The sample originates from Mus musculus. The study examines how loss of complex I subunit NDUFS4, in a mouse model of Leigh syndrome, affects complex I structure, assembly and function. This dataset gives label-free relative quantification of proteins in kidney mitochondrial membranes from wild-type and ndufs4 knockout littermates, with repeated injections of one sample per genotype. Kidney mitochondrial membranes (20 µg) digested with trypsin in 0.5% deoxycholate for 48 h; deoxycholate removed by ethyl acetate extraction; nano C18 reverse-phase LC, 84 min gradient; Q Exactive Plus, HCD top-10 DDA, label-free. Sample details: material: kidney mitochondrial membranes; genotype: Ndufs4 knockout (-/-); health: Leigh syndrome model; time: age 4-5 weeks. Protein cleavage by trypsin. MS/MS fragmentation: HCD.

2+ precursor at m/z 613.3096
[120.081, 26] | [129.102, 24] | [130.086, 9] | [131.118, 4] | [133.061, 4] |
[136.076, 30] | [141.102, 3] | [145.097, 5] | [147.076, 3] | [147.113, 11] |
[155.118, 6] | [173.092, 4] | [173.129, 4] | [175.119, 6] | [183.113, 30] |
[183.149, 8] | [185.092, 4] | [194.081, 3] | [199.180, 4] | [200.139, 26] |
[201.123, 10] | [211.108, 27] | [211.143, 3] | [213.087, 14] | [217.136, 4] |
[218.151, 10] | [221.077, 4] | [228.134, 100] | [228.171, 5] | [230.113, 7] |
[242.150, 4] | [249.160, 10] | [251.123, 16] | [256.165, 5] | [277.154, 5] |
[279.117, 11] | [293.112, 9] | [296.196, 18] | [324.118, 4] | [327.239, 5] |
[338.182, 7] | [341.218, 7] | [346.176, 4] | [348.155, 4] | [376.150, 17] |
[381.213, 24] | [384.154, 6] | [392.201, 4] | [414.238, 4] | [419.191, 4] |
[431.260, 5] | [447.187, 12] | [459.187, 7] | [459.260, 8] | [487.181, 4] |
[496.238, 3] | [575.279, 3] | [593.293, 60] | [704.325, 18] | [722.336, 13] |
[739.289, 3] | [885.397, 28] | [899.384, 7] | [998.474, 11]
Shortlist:
* LNIYEPDYAK (confidence 99%)
Modifications: none
Calculated mass: 1224.6027 Da
Error: +1.6 ppm
Bonds covered: 8 of 9
Neutral mass: 1224.605 Da
Annotation:
mz,ion
147.113,y1 +K
218.151,y2 +A
381.213,y3 +Y
496.238,y4 +D
593.293,y5 +P
722.336,y6 +E
885.397,y7 +Y
998.474,y8 +I
228.134,b2 +LN
341.218,b3 +I
129.102,y1-H2O
130.086,y1-NH3
201.123,y2-NH3
575.279,y5-H2O
704.325,y6-H2O
211.108,b2-NH3
200.139,a2
185.092,internal PD-CO
213.087,internal PD
249.160,internal IY-CO
277.154,internal IY
293.112,internal YE
376.150,internal PDY
447.187,internal PDYA
136.076,imm(Y)